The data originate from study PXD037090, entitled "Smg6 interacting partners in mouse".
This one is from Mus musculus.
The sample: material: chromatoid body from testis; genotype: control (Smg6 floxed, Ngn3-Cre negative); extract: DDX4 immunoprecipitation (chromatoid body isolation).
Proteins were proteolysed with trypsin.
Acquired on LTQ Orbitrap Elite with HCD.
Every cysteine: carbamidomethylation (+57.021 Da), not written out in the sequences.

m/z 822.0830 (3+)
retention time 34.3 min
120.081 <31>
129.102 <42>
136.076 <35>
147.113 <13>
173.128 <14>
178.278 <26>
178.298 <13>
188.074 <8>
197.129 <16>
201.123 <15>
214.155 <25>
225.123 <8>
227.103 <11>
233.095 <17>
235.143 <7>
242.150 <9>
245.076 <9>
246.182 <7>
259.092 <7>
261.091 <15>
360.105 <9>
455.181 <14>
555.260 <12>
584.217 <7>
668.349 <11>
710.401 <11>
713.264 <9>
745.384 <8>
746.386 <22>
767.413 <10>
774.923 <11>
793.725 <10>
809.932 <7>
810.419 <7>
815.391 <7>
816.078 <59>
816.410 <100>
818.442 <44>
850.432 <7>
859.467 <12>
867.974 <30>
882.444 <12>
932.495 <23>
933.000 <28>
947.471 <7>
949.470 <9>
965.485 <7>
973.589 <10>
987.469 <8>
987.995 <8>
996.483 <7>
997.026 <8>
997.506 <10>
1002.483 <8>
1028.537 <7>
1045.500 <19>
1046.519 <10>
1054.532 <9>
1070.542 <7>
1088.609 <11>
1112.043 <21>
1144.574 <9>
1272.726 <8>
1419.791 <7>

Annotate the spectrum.
147.113 (y1) | 246.182 (y2) | 973.589 (y9) | 1088.609 (y10) | 1272.726 (y12) | 1419.791 (y13) | 710.401 (y13++) | 774.923 (y14++) | 818.442 (y15++) | 867.974 (y16++) | 932.495 (y17++) | 997.026 (y18++) | 1054.532 (y19++) | 1112.043 (y20++) | 242.150 (b2) | 129.102 (y1-H2O) | 809.932 (y15-NH3++) | 859.467 (y16-NH3++) | 225.123 (b2-NH3) | 455.181 (b4-NH3) | 584.217 (b5-NH3) | 713.264 (b6-NH3) | 214.155 (a2) | 816.078 (parent-H2O+++) | 816.410 (parent-NH3+++) | 245.076 (DE internal) | 259.092 (EE internal) | 360.105 (DDE internal) | 120.081 (Imm-F) | 933.000 (y17++ M+1)

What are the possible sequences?
QLDDEEVSEFALDGLKQVMAVK - near certain

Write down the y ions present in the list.
y1, y2, y9, y10, y12, y13, y14, y15, y16, y17, y18, y19 and y20.

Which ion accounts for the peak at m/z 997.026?
Assignment for m/z 997.026: y18++, i.e. the last 18 residues (EEVSEFALDGLKQVMAVK), charge 2+.

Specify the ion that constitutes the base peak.
The ion at m/z 816.410 is parent-NH3+++, corresponding to the whole peptide after loss of ammonia.